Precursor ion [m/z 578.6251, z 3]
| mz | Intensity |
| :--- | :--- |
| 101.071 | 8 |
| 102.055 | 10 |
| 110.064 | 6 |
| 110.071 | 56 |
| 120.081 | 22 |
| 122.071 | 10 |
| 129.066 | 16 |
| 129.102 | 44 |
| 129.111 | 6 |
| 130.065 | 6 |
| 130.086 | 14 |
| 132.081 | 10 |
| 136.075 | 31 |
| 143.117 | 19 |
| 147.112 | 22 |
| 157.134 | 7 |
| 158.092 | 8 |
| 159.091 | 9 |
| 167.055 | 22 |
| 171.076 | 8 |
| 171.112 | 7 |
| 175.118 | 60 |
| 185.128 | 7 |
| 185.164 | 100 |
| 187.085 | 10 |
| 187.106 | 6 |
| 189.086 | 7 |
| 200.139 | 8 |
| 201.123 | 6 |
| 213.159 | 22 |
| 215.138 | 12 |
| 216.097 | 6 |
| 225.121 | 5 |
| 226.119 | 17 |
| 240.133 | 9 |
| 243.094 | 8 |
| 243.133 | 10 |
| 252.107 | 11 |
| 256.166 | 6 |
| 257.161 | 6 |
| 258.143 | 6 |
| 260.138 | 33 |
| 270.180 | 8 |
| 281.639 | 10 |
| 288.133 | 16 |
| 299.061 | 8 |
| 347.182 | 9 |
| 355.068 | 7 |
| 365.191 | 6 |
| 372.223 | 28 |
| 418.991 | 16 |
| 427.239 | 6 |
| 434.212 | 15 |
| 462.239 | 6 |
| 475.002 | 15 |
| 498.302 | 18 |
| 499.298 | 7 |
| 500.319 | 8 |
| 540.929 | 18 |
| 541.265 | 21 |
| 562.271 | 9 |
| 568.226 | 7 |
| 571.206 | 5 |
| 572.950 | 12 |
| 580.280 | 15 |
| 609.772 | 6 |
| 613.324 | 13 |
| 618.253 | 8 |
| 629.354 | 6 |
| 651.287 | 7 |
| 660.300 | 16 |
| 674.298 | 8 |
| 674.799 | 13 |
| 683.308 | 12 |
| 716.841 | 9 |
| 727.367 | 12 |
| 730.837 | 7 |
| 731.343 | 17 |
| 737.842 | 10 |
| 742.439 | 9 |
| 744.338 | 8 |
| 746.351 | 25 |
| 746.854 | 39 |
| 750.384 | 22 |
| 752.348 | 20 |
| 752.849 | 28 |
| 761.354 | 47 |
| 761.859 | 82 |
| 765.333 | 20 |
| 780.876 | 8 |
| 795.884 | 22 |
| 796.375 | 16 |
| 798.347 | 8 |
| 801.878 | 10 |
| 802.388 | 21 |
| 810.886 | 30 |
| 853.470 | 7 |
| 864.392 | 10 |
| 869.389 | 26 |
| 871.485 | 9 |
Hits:
* IVGVVYHPSNNELVR, carrying a calcium ion in place of two protons (+37.947 Da) at an undetermined site: 90%
From protein: 40S ribosomal protein S8 (DASC09_035480, A0AAV5QPY6)
Position in protein: 78-92
Precursor neutral mass: 1732.853 Da
Peak labels:
m/z 110.071: immonium H
m/z 129.111: immonium R
m/z 136.075: immonium Y
m/z 158.092: y1-NH3
m/z 175.118: y1
m/z 185.164: a2
m/z 213.159: b2
m/z 256.166: int(VGV)
m/z 257.161: y2-NH3
m/z 270.180: b3
m/z 540.929: y14+++
m/z 541.265: y14+++ M+1
m/z 572.950: prec-NH3+++
m/z 674.298: b12++
m/z 674.799: y11-NH3++
m/z 683.308: y11++
m/z 730.837: b13++
m/z 752.348: y13-H2O++
m/z 752.849: y13-NH3++
m/z 761.354: y13++
m/z 761.859: y13++ M+1
m/z 801.878: y14-H2O++
m/z 802.388: y14-NH3++
m/z 810.886: y14++
m/z 869.389: y7

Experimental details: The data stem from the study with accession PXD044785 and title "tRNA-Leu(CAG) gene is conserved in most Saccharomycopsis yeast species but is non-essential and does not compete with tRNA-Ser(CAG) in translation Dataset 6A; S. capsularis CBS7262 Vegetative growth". The sample derives from Saccharomycopsis capsularis. Experimental condition: strain: CBS7262; material: cells; time: vegetative growth, 3 days; medium: YPD agar. Protein cleavage by trypsin. Tandem mass spectra were obtained on Q Exactive by means of HCD fragmentation.